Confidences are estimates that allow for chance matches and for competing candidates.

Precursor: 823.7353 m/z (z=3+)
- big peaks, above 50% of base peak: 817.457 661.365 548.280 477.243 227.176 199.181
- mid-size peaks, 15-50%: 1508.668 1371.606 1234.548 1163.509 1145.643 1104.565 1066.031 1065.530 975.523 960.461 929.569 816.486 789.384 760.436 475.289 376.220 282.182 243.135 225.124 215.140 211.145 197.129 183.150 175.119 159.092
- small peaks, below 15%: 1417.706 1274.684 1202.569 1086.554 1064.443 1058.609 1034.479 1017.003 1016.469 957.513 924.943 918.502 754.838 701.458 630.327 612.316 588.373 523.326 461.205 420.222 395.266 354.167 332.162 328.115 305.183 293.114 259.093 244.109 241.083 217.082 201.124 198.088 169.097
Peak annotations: 175.12 y(1); 420.22 y(4); 477.24 y(5); 548.28 y(6); 661.37 y(7); 760.44 y(8); 817.46 y(9); 918.50 y(10); 975.52 y(11); 1104.57 y(12); 244.11 b(2); 630.33 b(6); 1034.48 b(9); 1202.57 b(11); 957.51 y(11)-H2O; 1086.55 y(12)-H2O; 1417.71 y(15)-H2O; 612.32 b(6)-H2O; 1016.47 b(9)-H2O; 169.10 int(AP); 197.13 int(TL-H2O); 215.14 int(TL); 293.11 int(YE); 332.16 int(PAY); 461.21 int(PAYE); 159.09 W immonium
Call: WGATTLWM(ox)APAYEGTGVIAGSASR (0.98)
Formula: C110H165N29O34S | Calculated mass: 2468.1794 Da | Mass error: +1.9 ppm | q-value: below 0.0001 | Observed mass: 2468.184 Da

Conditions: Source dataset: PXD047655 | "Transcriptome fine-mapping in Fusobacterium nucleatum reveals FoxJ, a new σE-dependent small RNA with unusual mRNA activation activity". The sample was taken from Fusobacterium nucleatum subsp. nucleatum ATCC 23726. Peptides were produced with trypsin as the protease. Fragment spectra were generated by HCD and measured on Orbitrap Fusion.